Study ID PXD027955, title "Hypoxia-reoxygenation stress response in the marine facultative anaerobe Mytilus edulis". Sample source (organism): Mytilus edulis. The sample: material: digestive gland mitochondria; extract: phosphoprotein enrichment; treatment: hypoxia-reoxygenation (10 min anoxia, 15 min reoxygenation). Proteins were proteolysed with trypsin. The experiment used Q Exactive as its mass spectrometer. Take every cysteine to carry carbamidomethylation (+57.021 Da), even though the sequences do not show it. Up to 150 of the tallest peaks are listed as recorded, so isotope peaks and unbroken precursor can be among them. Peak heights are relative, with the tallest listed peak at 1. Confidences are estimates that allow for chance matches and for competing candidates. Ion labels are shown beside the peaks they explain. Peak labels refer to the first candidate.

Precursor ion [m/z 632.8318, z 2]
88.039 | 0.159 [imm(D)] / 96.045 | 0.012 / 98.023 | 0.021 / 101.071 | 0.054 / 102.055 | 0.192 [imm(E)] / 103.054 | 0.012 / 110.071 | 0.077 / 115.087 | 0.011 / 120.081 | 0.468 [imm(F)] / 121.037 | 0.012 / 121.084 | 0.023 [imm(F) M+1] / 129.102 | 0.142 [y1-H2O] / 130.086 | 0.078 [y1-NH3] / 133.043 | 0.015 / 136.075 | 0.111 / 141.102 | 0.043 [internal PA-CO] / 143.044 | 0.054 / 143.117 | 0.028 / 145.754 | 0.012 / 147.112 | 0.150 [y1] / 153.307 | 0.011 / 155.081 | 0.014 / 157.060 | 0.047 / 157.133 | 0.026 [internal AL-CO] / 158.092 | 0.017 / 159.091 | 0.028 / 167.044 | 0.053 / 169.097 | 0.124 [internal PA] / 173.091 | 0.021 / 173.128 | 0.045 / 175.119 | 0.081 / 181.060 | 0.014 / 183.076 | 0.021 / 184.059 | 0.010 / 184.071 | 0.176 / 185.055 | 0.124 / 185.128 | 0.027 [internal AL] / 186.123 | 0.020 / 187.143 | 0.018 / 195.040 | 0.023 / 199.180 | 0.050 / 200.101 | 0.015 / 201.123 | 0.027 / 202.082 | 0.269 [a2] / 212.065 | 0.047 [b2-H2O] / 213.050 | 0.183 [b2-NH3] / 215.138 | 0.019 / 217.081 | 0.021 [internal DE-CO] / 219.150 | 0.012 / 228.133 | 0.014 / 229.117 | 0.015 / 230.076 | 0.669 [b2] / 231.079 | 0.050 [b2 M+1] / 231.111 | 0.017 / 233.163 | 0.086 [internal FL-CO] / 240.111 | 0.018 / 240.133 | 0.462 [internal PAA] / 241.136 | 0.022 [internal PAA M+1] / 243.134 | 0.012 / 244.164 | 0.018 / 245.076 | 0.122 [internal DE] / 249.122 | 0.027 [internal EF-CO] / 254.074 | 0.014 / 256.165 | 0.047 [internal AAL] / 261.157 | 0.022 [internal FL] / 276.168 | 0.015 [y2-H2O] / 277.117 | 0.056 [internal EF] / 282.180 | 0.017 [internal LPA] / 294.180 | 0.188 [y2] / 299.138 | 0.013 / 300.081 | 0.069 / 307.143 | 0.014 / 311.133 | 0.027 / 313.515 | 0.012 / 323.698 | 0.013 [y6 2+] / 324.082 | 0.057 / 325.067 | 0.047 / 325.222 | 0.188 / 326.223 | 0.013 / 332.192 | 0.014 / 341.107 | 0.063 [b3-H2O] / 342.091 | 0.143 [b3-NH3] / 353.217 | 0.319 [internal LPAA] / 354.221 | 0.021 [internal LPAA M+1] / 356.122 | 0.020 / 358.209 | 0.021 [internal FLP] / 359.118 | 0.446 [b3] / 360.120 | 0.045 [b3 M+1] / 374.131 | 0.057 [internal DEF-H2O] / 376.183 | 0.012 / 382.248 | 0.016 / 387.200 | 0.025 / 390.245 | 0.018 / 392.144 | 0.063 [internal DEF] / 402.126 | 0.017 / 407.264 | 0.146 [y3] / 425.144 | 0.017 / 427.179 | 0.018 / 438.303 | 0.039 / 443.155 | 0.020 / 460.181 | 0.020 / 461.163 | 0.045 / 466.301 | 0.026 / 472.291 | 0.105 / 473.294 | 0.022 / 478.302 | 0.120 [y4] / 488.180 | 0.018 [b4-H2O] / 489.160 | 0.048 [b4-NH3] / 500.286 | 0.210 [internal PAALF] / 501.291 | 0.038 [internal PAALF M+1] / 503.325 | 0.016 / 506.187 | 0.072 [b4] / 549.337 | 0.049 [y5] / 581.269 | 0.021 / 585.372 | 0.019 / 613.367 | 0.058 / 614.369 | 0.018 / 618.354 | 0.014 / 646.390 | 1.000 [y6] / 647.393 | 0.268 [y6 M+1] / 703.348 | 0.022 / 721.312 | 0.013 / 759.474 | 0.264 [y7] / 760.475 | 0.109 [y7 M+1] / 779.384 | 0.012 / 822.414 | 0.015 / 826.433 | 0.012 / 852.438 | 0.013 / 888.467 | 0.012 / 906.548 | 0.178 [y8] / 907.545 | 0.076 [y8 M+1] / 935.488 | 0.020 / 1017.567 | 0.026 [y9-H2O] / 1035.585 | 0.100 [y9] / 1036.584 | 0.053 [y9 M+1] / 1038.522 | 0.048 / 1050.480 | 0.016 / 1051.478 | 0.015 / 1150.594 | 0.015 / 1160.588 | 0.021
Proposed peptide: NDEFLPAALFK
Posterior probability: 99%
Modifications: none | Precursor error: -0.7 ppm | Bond coverage: 9 of 10 | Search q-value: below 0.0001 | From protein: TMBIM6 (MEDL_43497, A0A8S3TB11) | Protein's organism: Mytilus edulis | Observed mass: 1263.649 Da | Stretches of unproven order: N1-D2